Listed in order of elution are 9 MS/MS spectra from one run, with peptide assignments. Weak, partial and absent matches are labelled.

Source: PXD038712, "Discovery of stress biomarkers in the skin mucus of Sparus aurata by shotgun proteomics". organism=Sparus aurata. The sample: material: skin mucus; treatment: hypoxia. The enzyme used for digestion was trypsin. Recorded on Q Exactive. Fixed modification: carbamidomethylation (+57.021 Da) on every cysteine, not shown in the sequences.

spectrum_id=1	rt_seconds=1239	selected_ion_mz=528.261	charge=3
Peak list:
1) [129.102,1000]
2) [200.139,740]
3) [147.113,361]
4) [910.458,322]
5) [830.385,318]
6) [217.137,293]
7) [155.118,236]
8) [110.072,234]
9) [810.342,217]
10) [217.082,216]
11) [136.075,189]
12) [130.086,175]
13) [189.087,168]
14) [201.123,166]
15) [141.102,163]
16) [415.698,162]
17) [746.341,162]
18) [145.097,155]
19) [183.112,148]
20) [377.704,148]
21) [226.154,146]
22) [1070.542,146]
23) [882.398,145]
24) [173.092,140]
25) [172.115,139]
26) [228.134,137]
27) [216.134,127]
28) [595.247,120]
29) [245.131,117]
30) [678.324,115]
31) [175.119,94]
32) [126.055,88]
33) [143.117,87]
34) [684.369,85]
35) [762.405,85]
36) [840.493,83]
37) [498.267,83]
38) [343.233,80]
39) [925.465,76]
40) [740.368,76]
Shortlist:
#1 NIDDSKPESLEAHK, very likely, 90%
Backbone bonds with an ion: 4 of 13
Precursor neutral mass: 1581.761 Da
Peak identities:
- 110.072: immonium H
- 129.102: y1-H2O
- 130.086: y1-NH3
- 147.113: y1
- 200.139: a2
- 228.134: b2
- 678.324: y12^2+
- 684.369: y6
- 910.458: y8

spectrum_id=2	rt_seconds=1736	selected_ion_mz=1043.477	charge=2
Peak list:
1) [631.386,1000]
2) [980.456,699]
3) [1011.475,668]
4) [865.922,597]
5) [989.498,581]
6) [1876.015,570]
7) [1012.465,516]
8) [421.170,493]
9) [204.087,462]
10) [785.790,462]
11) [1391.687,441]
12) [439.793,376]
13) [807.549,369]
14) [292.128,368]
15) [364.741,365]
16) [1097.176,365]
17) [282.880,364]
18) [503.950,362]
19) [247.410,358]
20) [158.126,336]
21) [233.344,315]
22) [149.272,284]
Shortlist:
#1 YQEM[+15.9949]QSSAGVAGDDLRNTK, toss-up, 60%
#2 another sequence or form, toss-up, 40%
Precursor neutral mass: 2084.939 Da
Peak identities:
- 292.128: b2
- 421.170: b3
- 631.386: y5
- 989.498: y9
- 1011.475: precursor-CH4SO^2+

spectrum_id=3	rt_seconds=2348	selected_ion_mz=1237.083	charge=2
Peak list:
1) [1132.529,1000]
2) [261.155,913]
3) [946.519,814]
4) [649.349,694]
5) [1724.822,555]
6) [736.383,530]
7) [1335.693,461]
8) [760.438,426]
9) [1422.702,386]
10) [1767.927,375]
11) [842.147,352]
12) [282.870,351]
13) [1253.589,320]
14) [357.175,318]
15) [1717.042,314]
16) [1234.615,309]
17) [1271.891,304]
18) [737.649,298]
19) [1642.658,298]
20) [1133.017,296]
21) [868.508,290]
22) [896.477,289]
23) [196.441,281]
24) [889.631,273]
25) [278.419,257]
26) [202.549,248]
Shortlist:
#1 TTTASDTASNTSTNSSPLSSSTINK, very likely, 90%
Backbone bonds with an ion: 7 of 24
Precursor neutral mass: 2472.151 Da
Peak identities:
- 261.155: y2
- 357.175: b4-H2O
- 649.349: y6
- 736.383: y7
- 946.519: y9
- 1234.615: y12
- 1422.702: y14
- 1724.822: y17

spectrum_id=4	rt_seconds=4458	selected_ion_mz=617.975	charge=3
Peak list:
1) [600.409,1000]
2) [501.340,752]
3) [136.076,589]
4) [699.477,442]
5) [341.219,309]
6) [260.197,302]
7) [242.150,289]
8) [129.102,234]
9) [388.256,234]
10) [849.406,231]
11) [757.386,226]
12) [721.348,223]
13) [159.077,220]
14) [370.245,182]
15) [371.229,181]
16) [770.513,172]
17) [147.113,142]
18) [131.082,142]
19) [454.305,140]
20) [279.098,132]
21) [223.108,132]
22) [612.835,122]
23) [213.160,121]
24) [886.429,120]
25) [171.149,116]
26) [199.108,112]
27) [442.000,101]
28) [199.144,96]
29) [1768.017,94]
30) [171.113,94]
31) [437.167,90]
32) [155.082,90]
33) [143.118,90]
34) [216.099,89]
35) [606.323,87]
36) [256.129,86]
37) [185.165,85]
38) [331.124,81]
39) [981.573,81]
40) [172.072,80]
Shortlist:
#1 ASYDTNDSGGNAVVLQLK, near certain, 99%
Backbone bonds with an ion: 9 of 17
Precursor neutral mass: 1850.903 Da
Peak identities:
- 129.102: y1-H2O
- 131.082: a2
- 136.076: immonium Y
- 143.118: internal-AV-CO
- 147.113: y1
- 159.077: b2
- 171.113: internal-AV
- 171.149: internal-VV-CO
- 172.072: internal-GN
- 185.165: internal-VL-CO
- 199.144: internal-VV
- 213.160: internal-VL
- 216.099: internal-TN
- 242.150: internal-LQ
- 260.197: y2
- 279.098: internal-YD
- 331.124: internal-DTN
- 341.219: internal-VLQ
- 370.245: y3-H2O
- 371.229: y3-NH3
- 388.256: y3
- 437.167: b4
- 454.305: internal-VLQL
- 501.340: y4
- 600.409: y5
- 699.477: y6
- 757.386: y15-NH3^2+
- 770.513: y7
- 981.573: y10-NH3

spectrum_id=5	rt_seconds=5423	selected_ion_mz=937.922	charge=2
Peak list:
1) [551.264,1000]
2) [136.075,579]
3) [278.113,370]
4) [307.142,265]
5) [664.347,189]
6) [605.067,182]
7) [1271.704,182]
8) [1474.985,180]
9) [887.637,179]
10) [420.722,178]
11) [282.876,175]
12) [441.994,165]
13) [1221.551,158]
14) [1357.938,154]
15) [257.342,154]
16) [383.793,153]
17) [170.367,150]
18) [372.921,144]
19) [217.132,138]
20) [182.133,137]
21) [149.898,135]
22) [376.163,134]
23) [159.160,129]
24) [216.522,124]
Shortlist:
#1 YNFQTANEQDLPFCK, very likely, 90%
Backbone bonds with an ion: 5 of 14
Precursor neutral mass: 1873.829 Da
Peak identities:
- 136.075: immonium Y
- 278.113: b2
- 307.142: y2
- 551.264: y4
- 664.347: y5
- 1221.551: y10

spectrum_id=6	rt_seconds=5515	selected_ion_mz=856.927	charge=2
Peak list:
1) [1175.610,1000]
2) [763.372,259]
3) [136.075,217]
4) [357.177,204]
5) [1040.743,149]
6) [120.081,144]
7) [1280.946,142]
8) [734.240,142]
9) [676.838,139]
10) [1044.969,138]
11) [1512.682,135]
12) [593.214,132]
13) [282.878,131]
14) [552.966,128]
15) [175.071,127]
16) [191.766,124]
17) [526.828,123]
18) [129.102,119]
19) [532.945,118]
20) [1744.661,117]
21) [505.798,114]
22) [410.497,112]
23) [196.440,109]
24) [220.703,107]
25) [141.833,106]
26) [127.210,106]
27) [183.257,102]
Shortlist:
#1 SSLSYPTTLPETFNR, toss-up, 60%
#2 another sequence or form, toss-up, 40%
Precursor neutral mass: 1711.839 Da
Peak identities:
- 120.081: immonium F
- 136.075: immonium Y
- 175.071: b2
- 357.177: b4-H2O
- 763.372: y6
- 1175.610: y10

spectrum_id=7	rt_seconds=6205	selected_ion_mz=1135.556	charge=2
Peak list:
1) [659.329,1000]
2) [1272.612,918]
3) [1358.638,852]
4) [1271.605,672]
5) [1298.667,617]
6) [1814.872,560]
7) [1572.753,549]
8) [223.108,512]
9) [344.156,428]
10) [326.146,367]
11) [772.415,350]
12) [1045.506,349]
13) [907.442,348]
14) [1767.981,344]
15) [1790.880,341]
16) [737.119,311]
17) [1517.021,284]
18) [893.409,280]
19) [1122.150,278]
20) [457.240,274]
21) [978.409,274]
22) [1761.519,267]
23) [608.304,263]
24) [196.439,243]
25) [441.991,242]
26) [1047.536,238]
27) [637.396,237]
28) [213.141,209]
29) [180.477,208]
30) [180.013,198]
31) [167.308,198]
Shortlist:
#1 NGTAILENVSPEGSELPGCLGR, very likely, 90%
Backbone bonds with an ion: 7 of 21
Precursor neutral mass: 2269.097 Da
Peak identities:
- 326.146: b4-H2O
- 344.156: b4
- 457.240: b5
- 659.329: y6
- 772.415: y7
- 907.442: y17^2+
- 1045.506: y10
- 1271.605: y12
- 1272.612: y12 M+1
- 1358.638: y13

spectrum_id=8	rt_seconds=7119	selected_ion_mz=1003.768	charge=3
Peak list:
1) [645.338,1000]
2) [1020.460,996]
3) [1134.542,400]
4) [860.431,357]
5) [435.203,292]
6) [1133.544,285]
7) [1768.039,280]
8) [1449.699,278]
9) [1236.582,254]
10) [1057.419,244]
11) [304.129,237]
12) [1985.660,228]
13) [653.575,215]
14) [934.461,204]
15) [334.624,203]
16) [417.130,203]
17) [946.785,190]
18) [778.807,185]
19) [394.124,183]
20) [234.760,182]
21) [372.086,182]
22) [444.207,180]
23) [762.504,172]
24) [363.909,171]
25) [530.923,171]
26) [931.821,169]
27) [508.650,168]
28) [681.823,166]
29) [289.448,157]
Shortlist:
#1 AYCEPCYINTLETCTICSQPIMER, very likely, 90%
Backbone bonds with an ion: 6 of 23
Precursor neutral mass: 3008.282 Da
Peak identities:
- 435.203: y3
- 645.338: y5
- 860.431: y7
- 1020.460: y8
- 1057.419: b8
- 1133.544: y9
- 1134.542: y9 M+1

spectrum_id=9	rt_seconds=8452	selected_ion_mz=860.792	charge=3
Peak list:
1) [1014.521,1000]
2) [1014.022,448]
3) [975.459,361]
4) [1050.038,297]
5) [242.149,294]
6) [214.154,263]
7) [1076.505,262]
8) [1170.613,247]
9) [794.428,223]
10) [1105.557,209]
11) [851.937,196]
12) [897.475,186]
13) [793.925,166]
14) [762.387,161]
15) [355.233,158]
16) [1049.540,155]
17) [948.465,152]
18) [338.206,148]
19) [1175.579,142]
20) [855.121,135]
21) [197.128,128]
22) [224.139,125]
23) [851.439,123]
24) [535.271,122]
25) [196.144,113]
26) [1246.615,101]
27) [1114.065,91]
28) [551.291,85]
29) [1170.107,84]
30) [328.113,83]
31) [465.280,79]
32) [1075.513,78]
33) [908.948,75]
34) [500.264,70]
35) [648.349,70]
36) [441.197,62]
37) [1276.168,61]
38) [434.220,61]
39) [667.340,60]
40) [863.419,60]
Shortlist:
#1 QLLQAPLDDAQEILQTRFPMPR, very likely, 90%
Backbone bonds with an ion: 8 of 21
Precursor neutral mass: 2579.354 Da
Peak identities:
- 214.154: a2
- 224.139: b2-H2O
- 242.149: b2
- 338.206: b3-NH3
- 355.233: b3
- 441.197: internal-PLDD
- 465.280: b4-H2O
- 500.264: y4
- 793.925: y13^2+
- 794.428: y13^2+ M+1
- 851.439: y14^2+
- 851.937: y14^2+ M+1
- 855.121: precursor-NH3^3+
- 908.948: y15^2+
- 1014.022: y17^2+
- 1014.521: y8-H2O
- 1049.540: y18^2+
- 1050.038: y18^2+ M+1
- 1170.107: y20^2+